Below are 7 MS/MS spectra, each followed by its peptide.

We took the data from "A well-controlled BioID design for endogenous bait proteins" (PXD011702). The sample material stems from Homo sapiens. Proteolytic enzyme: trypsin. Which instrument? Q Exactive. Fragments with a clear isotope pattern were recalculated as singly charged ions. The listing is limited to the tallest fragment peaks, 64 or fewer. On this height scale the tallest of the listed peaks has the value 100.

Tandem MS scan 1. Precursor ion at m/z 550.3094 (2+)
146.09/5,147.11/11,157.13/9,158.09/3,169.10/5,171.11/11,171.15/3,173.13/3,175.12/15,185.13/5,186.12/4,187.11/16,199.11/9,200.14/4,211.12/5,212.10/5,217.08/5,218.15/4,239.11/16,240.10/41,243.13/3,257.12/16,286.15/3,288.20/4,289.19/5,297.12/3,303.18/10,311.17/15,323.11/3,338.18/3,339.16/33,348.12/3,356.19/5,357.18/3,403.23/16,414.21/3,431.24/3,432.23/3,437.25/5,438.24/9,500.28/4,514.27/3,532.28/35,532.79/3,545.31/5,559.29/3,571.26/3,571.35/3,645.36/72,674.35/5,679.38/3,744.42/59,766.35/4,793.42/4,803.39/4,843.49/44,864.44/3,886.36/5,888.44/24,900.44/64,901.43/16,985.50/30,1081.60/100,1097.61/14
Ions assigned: 147.11 (y(1)), 200.14 (y(2)-H2O), 218.15 (y(2)), 239.11 (b(2)-H2O), 240.10 (b(2)-NH3), 243.13 (int LE), 257.12 (b(2)), 289.19 (y(3)), 338.18 (b(3)-H2O), 339.16 (b(3)-NH3), 356.19 (b(3)), 357.18 (int LEN), 403.23 (y(4)), 437.25 (b(4)-H2O), 438.24 (b(4)-NH3), 514.27 (y(5)-H2O), 645.36 (y(6)), 679.38 (b(6)-H2O), 744.42 (y(7)), 793.42 (b(7)-H2O), 843.49 (y(8))
Interpretation: QQVVLENAAK
Match confidence: secure, 99%
Next best: none close
Intensity explained: 43%; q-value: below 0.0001; Order not shown by the fragments: L5-E6

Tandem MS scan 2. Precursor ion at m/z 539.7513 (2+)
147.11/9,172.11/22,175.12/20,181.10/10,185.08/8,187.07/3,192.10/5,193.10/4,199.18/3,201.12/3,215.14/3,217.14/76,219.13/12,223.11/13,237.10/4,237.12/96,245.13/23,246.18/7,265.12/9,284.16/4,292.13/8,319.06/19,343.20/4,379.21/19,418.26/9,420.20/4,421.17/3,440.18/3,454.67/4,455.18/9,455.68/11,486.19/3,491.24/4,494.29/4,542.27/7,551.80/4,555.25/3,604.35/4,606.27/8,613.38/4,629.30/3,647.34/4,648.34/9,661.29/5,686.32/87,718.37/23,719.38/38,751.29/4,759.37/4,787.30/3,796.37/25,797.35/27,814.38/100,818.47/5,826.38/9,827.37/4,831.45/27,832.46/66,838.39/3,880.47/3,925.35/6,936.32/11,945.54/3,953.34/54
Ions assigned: 175.12 (y(1)), 237.12 (a(2)), 265.12 (b(2)), 379.21 (y(3)), 542.27 (y(4)), 629.30 (y(5)), 686.32 (y(6)), 796.37 (y(7)-H2O), 797.35 (y(7)-NH3), 814.38 (y(7))
Interpretation: TYQGSYGFR
Match confidence: secure, 99%
Next best: none close
Intensity explained: 40%; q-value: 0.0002; Order not shown by the fragments: T1-Y2, G7-F8

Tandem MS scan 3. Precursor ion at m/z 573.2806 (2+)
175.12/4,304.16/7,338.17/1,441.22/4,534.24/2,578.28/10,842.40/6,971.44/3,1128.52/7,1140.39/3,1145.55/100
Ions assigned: 175.12 (y(1)), 304.16 (y(2)), 842.40 (b(7)), 971.44 (b(8)), 1145.55 (precursor)
Interpretation: REQEVAEER
Match confidence: probable, 90%
Next best: none close
Intensity explained: 82%; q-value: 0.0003; Order not shown by the fragments: R1-E7

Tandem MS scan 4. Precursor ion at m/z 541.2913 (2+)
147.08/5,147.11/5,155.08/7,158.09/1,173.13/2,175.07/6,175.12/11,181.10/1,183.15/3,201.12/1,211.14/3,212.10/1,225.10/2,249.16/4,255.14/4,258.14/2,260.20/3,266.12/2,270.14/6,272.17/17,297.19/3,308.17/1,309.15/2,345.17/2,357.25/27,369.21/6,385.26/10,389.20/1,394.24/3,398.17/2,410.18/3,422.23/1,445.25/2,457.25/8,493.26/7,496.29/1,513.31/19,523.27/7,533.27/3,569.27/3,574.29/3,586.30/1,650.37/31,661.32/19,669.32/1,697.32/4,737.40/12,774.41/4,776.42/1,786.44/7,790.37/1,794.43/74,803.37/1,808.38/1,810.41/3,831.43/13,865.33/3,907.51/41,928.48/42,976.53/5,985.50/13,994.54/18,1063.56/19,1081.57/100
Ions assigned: 147.08 (a(2)), 158.09 (y(1)-NH3), 173.13 (int SL-CO), 175.07 (b(2)), 175.12 (y(1)), 183.15 (int LP-CO), 201.12 (int SL), 211.14 (int LP), 225.10 (int SH), 255.14 (y(2)-NH3), 258.14 (int SLG), 266.12 (int HQ), 270.14 (b(3)-H2O), 272.17 (y(2)), 345.17 (b(4)), 369.21 (y(6)^2), 385.26 (y(3)), 389.20 (y(7)-NH3^2), 410.18 (int GSHQ), 445.25 (y(8)-H2O^2), 496.29 (y(4)-NH3), 513.31 (y(4)), 569.27 (b(6)), 650.37 (y(5)), 697.32 (b(7)), 737.40 (y(6)), 776.42 (y(7)-H2O), 794.43 (y(7)), 810.41 (b(8)), 907.51 (y(8)), 976.53 (y(9)-H2O), 994.54 (y(9)), 1081.57 (precursor)
Interpretation: SSLGSHQLPR
Match confidence: secure, 99%
Next best: none close
Intensity explained: 65%; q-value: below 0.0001; Order not shown by the fragments: none

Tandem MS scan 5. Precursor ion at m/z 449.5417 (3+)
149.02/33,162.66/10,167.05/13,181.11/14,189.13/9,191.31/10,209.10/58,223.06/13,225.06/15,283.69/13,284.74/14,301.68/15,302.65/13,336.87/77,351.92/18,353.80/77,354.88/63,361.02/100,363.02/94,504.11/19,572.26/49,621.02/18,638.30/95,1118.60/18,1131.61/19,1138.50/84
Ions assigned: 181.11 (a(2)), 209.10 (b(2)), 572.26 (b(5)), 638.30 (y(6)), 1138.50 (y(10))
Interpretation: HAPEHHPGHGDR
Match confidence: probable, 90%
Next best: none close
Intensity explained: 31%; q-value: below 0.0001; Order not shown by the fragments: H1-A2, P3-H5, P7-R12

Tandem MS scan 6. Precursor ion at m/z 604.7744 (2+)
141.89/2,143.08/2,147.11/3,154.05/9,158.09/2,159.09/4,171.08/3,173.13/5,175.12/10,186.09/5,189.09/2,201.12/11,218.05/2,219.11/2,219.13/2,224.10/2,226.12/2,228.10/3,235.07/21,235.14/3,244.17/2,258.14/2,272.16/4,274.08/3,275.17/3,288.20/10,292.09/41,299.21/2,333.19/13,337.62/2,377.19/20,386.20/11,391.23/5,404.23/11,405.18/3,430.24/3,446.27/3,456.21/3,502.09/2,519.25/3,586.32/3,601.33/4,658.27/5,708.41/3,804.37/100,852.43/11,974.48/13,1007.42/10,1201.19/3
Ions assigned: 147.11 (y(1)), 171.08 (b(2)-CH4SO), 189.09 (int TS), 228.10 (b(3)-CH4SO), 235.07 (b(2)), 258.14 (y(2)-NH3), 274.08 (b(3)-H2O), 275.17 (y(2)), 292.09 (b(3)), 377.19 (a(4)), 386.20 (y(3)-H2O), 405.18 (b(4)), 804.37 (y(7)), 974.48 (y(9))
Interpretation: SM[Oxidation]GLPTSDEQK
Match confidence: secure, 99%
Next best: none close
Intensity explained: 58%; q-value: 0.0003; Order not shown by the fragments: S1-M2, P5-E9

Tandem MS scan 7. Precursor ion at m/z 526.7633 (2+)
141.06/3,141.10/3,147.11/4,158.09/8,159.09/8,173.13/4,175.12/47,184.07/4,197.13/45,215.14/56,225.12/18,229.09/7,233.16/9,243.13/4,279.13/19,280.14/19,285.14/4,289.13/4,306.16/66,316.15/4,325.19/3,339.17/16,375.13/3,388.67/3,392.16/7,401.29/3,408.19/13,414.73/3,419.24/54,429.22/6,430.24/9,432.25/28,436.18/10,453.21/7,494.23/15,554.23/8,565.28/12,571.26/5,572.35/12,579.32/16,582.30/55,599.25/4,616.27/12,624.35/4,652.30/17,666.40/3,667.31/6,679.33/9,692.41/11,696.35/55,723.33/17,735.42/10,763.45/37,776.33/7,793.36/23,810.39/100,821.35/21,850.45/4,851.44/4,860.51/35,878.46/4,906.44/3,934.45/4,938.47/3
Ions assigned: 158.09 (y(1)-NH3), 175.12 (y(1)), 215.14 (a(2)), 225.12 (b(2)-H2O), 229.09 (int NN), 243.13 (b(2)), 289.13 (y(2)-NH3), 306.16 (y(2)), 339.17 (b(3)-H2O), 392.16 (int NNY), 419.24 (y(3)), 453.21 (b(4)-H2O), 565.28 (y(4)-NH3), 582.30 (y(4)), 616.27 (b(5)-H2O), 679.33 (y(5)-NH3), 696.35 (y(5)), 793.36 (y(6)-NH3), 810.39 (y(6)), 906.44 (y(7)-NH3)
Interpretation: ELNNYIMR
Match confidence: secure, 99%
Next best: none close
Intensity explained: 55%; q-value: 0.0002; Order not shown by the fragments: E1-L2